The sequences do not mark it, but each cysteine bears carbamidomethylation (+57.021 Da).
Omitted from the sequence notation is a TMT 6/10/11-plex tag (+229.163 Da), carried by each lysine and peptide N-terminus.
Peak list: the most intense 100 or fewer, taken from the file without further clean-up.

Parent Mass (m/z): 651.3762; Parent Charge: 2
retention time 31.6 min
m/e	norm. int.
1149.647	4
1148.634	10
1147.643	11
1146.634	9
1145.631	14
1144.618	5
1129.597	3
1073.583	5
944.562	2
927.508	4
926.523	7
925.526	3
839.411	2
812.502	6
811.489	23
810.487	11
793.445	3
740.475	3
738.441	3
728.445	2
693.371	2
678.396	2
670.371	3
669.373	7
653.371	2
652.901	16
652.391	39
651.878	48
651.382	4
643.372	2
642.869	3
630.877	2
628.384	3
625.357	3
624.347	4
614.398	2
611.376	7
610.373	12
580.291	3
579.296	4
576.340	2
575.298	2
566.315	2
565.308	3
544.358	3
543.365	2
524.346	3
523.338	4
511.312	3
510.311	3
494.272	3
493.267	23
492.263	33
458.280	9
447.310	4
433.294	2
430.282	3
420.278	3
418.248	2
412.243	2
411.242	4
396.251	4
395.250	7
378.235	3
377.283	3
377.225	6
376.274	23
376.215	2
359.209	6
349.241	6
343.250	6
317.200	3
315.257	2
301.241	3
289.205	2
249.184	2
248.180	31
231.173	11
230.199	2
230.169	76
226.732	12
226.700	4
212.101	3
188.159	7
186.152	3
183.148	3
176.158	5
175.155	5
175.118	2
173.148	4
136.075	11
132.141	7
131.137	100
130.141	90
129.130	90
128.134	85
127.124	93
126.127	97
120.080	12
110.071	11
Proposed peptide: FDSLSFK
Confidence: 98%
Modified residues: only the fixed ones | Mass error: -4.2 ppm | Share of listed intensity explained: 64% | Backbone bonds with an ion: 5 of 6 | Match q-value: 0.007
What each peak is: y_1 376.274 | y_2 523.338 | y_3 610.373 | y_5 810.487 | b_2 492.263 | b_3 579.296 | a_1 349.241 | p-17^2 642.869 | p^2 651.382 | imm. F 120.080 | cleaved tag 230.169 | reporter ion 126.127 | reporter ion 127.124 | reporter ion 128.134 | reporter ion 129.130 | reporter ion 130.141 | reporter ion 131.137 | reporter ion M+1 132.141 | cleaved tag M+1 231.173 | y_1 M+1 377.283 | b_2 M+1 493.267 | b_2 M+2 494.272 | b_3 M+1 580.291 | y_3 M+1 611.376 | p-17^2 M+1 643.372

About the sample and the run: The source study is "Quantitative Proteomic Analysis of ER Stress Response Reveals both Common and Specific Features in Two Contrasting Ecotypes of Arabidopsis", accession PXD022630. Sample: Arabidopsis thaliana. Sample conditions: material: whole seedlings. The protein sample was treated with trypsin for digestion. Acquisition details: instrument Q Exactive, fragmentation HCD.